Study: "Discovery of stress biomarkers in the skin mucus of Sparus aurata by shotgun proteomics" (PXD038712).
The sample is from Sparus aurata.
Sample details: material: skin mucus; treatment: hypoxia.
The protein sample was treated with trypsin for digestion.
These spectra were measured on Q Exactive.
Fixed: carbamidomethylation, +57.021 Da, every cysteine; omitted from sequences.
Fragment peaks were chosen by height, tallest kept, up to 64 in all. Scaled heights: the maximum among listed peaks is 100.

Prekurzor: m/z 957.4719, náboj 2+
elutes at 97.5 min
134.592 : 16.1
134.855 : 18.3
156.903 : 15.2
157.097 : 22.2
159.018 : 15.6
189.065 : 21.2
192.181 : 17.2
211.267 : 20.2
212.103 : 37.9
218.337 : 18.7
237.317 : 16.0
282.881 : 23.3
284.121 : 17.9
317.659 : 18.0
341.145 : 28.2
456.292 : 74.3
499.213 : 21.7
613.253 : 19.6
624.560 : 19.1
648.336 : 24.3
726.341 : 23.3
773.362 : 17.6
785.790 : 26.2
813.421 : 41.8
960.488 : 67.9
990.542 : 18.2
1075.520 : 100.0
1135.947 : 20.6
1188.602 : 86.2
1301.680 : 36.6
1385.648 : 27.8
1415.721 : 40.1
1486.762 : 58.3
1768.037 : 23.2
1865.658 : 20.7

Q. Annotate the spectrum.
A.
ion	m/z
y4	456.292
y7	813.421
y8	960.488
y9	1075.520
y10	1188.602
y11	1301.680
y12	1415.721
y13	1486.762
b5	499.213
b6	613.253
b7	726.341
a2	157.097
int. PN	212.103
int. PNE	341.145

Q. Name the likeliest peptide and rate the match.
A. {"SPNEANLIDFNNEPLAR": "99%"}

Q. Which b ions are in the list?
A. b5, b6 and b7.